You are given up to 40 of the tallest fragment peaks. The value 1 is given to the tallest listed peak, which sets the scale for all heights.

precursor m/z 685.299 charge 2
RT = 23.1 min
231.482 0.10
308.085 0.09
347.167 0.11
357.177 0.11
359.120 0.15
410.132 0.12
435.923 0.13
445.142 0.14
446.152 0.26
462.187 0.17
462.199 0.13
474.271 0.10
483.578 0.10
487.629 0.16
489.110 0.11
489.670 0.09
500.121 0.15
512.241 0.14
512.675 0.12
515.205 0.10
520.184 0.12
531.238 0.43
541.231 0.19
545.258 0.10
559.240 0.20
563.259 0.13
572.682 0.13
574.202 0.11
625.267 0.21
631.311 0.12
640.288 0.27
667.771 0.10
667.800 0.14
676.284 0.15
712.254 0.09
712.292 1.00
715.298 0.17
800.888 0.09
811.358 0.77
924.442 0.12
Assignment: DEGGSIVSYDGDR
P(correct): 0.99
Competing matches: none found
Calculated mass: 1368.5794 Da | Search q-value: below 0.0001 | Organism: Caulobacter vibrioides
Peak assignments:
347.167: y3
462.199: y4
625.267: y5
712.292: y6
811.358: y7
924.442: y8
563.259: y11²⁺
359.120: b4
446.152: b5
559.240: b6
541.231: b6-H2O
640.288: b7-H2O
531.238: a6
676.284: prec-H2O²⁺

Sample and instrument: Sample source (organism): Caulobacter vibrioides NA1000. Experimental condition: strain: NA1000; medium: PYE. Cleavage enzyme: trypsin. The instrument used was timsTOF Pro.